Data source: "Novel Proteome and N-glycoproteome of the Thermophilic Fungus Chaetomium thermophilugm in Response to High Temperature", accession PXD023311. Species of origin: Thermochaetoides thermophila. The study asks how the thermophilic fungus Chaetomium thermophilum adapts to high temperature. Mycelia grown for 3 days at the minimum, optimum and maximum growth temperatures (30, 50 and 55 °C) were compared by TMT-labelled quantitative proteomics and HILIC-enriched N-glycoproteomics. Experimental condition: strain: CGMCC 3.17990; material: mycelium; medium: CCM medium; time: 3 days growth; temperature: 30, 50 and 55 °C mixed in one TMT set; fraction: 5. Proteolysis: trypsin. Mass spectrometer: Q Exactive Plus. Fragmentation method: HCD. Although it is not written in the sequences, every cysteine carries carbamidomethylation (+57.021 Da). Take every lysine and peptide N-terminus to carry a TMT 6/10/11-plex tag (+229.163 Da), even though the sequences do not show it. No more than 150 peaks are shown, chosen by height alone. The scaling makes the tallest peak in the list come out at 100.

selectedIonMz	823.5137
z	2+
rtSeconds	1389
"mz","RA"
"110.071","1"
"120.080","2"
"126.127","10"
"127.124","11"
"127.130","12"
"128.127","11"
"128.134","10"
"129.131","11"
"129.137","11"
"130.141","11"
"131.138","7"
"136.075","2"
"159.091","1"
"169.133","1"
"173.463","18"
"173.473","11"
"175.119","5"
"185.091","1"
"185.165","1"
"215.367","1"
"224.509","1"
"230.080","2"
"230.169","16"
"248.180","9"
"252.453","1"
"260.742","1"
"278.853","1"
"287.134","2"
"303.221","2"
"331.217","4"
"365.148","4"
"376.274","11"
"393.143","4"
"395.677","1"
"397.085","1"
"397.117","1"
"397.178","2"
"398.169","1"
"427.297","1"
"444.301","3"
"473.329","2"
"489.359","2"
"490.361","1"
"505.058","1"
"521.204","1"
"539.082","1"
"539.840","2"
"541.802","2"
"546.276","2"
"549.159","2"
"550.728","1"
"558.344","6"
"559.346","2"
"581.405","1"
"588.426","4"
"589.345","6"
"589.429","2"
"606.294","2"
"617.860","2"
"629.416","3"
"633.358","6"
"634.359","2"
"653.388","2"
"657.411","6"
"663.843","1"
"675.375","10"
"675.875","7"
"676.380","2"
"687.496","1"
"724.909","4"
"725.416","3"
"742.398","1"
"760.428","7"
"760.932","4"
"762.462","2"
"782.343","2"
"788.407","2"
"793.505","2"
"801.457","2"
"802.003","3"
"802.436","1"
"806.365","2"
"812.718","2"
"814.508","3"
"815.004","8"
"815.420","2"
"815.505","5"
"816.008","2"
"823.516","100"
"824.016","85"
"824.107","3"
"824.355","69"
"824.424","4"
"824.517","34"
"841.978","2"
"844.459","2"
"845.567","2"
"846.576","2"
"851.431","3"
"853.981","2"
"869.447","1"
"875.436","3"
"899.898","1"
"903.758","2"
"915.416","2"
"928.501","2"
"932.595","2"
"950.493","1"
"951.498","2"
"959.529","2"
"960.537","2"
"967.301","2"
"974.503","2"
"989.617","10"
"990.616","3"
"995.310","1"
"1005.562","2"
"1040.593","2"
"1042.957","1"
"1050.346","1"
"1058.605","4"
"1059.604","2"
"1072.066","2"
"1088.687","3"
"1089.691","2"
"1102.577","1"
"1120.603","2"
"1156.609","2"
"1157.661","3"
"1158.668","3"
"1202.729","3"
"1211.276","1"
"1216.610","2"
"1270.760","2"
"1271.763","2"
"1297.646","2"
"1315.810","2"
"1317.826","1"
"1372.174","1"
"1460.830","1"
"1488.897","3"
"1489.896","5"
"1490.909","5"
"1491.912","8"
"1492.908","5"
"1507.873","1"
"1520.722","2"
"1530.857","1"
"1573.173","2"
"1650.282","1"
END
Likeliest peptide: TLNVGSGTVVIK 99%
Mods: only the fixed ones
Molecular formula: C68[13C]8H134N16[15N]2O21
Monoisotopic mass: 1645.0180 Da
Precursor error: -3.1 ppm
Matched intensity: 53%
Bonds covered: 10 of 11
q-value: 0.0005
Source protein: Putative lipid-binding protein (CTHT_0056130, G0SC68)
Neutral mass: 1645.013 Da
Order taken from the database: G7-T8
Peak identities: 376.274 = y1 +K, 489.359 = y2 +I, 588.426 = y3 +V, 687.496 = y4 +V, 845.567 = y6 +GT, 932.595 = y7 +S, 989.617 = y8 +G, 1088.687 = y9 +V, 1202.729 = y10 +N, 1315.810 = y11 +L, 331.217 = b1 +T, 444.301 = b2 +L, 558.344 = b3 +N, 657.411 = b4 +V, 801.457 = b6 +GS, 959.529 = b8 +GT, 1058.605 = b9 +V, 1157.661 = b10 +V, 1270.760 = b11 +I, 1040.593 = b9-H2O, 303.221 = a1, 629.416 = a4, 814.508 = parent-H2O²⁺, 815.004 = parent-NH3²⁺, 823.516 = parent²⁺, 230.169 = tag ion, 126.127 = reporter, 127.124 = reporter, 127.130 = reporter, 128.127 = reporter, 128.134 = reporter, 129.131 = reporter, 129.137 = reporter, 130.141 = reporter, 131.138 = reporter, 559.346 = b3 isotope, 589.429 = y3 isotope, 815.505 = parent-NH3²⁺ isotope, 816.008 = parent-NH3²⁺ 2nd isotope, 824.016 = parent²⁺ isotope, 846.576 = y6 isotope, 960.537 = b8 isotope, 990.616 = y8 isotope, 1059.604 = b9 isotope, 1089.691 = y9 isotope, 1158.668 = b10 isotope, 1271.763 = b11 isotope